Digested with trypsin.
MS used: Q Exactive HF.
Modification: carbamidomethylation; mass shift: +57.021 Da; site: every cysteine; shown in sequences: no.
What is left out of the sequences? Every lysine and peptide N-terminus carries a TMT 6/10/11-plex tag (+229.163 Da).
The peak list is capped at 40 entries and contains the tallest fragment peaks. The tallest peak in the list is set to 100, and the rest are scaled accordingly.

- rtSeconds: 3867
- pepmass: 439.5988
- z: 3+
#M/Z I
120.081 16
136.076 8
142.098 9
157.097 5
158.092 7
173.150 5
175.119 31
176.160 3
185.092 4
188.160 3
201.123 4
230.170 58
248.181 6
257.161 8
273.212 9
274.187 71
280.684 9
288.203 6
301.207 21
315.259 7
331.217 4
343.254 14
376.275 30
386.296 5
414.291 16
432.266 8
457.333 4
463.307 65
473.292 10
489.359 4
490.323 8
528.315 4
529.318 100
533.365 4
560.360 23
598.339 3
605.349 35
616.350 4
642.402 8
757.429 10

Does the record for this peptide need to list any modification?
No modification to report.

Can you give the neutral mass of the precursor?
1315.775 Da, calculated as (m/z − 1.00728) × 3.

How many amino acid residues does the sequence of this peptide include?
It contains 8 residues.

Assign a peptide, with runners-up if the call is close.
* ALDLDPSK 99%

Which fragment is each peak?
int PS-28 157.097
int PS 185.092
cleaved tag 230.170
a1 273.212
y3^2 280.684
b1 301.207
y1 376.275
a2 386.296
b2 414.291
y2 463.307
b3 529.318
y3 560.360
b4 642.402
b5 757.429

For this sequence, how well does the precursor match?
The calculated value is m/z 439.5990, and the resulting error is -0.6 ppm.

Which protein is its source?
3-ketoacyl-CoA thiolase, mitochondrial (Acaa2, Q8BWT1), residues 333 to 340.

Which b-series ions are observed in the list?
b1, b2, b3, b4 and b5.